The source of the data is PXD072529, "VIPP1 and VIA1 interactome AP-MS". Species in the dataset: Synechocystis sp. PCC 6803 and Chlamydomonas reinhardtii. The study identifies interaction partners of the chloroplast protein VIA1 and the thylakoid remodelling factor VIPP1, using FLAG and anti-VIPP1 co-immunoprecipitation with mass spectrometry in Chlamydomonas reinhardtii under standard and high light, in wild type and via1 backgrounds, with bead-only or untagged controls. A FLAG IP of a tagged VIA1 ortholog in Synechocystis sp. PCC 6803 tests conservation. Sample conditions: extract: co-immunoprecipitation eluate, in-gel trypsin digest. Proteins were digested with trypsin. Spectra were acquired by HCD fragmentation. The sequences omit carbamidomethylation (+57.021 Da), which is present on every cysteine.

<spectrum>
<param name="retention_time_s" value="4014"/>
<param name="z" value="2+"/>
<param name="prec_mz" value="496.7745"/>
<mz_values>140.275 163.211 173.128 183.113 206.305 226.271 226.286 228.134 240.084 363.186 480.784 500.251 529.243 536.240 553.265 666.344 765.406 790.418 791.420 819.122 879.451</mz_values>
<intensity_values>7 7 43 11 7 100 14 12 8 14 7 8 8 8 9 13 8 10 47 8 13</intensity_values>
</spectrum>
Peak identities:
363.186 y(3) +TDK
553.265 y(4) +W(+3.99)
666.344 y(5) +L
765.406 y(6) +V
879.451 y(7) +N
228.134 b(2) +LN
536.240 y(4)-NH3
Sequence: LNVLW(+3.99)TDK, probability 90%
Precursor error: +0.6 ppm; Bonds covered: 5 of 7; From protein: 30S ribosomal protein 3, chloroplastic (CHLRE_02g083950v5, A8I8A3); Taxon: Chlamydomonas reinhardtii; Order taken from the database: T6-K8